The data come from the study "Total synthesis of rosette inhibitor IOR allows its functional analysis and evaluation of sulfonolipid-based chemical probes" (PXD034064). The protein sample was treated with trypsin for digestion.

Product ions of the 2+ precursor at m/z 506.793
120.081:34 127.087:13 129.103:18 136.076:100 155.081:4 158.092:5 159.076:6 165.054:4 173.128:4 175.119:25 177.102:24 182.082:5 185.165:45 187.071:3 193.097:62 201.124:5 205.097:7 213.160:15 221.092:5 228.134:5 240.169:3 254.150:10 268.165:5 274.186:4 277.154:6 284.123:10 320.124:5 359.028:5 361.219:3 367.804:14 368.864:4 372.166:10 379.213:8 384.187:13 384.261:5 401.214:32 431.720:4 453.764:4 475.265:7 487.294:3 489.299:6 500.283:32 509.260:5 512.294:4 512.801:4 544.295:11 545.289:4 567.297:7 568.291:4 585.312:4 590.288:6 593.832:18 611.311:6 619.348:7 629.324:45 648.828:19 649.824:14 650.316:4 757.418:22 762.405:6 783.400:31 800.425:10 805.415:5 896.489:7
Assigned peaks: y1 175.119, y3 401.214, y4 500.283, y5 629.324, y6 800.425, b2 213.160, b3 384.261, y1-17 158.092, y3-17 384.187, y5-18 611.311, y6-17 783.400, y7-17 896.489, a2 185.165
Possible identities:
- VLK[Carbamyl]EVPER (0.90)
Share of listed intensity explained: 33%
Cleavages seen: 5 of 7
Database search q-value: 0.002
Neutral mass: 1011.571 Da
Order not fixed by the main ion series: V1-L2, P6-E7